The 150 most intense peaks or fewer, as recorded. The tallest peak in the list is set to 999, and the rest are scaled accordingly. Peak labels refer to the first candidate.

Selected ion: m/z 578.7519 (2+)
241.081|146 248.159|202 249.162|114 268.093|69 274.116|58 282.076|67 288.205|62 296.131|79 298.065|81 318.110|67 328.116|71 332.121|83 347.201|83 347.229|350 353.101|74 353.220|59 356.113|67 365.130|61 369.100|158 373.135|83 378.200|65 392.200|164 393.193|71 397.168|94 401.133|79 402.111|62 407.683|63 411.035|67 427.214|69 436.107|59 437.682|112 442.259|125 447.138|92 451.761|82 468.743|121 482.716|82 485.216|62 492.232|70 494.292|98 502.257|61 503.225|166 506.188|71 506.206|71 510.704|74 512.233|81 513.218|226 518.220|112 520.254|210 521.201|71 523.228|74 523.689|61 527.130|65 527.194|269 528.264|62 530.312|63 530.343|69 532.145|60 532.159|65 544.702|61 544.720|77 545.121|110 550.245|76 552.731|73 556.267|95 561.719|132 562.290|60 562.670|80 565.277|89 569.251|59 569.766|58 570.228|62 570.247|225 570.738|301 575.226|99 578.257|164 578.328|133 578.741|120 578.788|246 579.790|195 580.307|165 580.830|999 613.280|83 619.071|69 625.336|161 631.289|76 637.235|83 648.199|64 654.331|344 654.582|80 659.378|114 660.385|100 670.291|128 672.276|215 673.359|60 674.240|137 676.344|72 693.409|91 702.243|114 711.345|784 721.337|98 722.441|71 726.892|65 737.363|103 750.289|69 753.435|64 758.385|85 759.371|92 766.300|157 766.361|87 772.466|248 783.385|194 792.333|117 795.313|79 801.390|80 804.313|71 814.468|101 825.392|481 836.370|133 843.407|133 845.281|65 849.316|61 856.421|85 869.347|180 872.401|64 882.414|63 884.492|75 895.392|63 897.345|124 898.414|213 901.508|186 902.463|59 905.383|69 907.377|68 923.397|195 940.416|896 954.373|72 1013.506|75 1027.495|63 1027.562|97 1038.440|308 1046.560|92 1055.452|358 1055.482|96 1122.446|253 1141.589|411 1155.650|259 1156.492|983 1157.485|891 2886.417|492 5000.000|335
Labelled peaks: y2 +TK = 248.159 | y3 +V = 347.229 | y4 +F = 494.292 | y5 +C[+57.0215] = 654.331 | y6 +G = 711.345 | y7 +N = 825.392 | y8 +D = 940.416 | y9 +D = 1055.452 | y8-NH3 = 923.397 | y9-NH3 = 1038.440 | prec-NH3 2+ = 570.247 | prec = 1156.492 | internal GC[+57.0215]F = 365.130 | prec M+1 = 1157.485
Ranked matches: {"TDDNGC[+57.0215]FVTK": "99%"}
Theoretical neutral mass: 1155.4866 Da | Bonds covered: 8 of 9 | Neutral mass: 1155.489 Da | Order taken from the database: T9-K10

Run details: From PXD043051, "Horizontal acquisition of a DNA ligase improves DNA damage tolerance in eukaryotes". The biological material was derived from Adineta vaga. Protein digestion was performed with trypsin. MS instrument: timsTOF Pro.